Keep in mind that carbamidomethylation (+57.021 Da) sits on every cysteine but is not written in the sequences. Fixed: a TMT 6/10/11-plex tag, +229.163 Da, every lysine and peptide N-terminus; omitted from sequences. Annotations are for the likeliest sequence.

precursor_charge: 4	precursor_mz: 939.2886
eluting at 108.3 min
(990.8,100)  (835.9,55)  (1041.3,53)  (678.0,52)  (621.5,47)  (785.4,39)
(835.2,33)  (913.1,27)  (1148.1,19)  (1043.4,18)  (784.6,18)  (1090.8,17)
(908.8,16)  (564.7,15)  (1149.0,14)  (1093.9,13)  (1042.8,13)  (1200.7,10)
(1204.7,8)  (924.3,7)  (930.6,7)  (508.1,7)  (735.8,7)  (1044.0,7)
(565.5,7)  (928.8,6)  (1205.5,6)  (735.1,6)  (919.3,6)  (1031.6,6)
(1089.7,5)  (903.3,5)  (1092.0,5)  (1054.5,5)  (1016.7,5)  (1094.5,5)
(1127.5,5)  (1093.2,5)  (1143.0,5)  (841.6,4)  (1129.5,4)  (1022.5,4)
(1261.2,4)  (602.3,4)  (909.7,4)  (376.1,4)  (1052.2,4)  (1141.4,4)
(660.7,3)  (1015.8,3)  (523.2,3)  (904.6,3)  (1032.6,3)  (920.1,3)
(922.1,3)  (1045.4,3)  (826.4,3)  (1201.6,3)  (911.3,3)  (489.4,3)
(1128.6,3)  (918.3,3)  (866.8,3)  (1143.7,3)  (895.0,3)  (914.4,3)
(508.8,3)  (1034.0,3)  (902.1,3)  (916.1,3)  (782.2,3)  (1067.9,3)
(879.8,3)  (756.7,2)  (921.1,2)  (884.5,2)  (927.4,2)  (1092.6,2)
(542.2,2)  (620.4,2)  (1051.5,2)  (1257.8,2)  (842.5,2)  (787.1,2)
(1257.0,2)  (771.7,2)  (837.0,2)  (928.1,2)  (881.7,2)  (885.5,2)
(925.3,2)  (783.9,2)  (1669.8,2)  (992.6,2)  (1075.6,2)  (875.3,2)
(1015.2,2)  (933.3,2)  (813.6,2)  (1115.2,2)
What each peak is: no ion series assigned
Candidates, best first: no confident match

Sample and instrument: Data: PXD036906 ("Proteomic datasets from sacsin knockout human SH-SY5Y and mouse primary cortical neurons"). Sample species: Mus musculus. Proteins were subjected to digestion with trypsin. The method of fragmentation was CID. Fragments were measured at unit resolution, so match them within 0.5 m/z.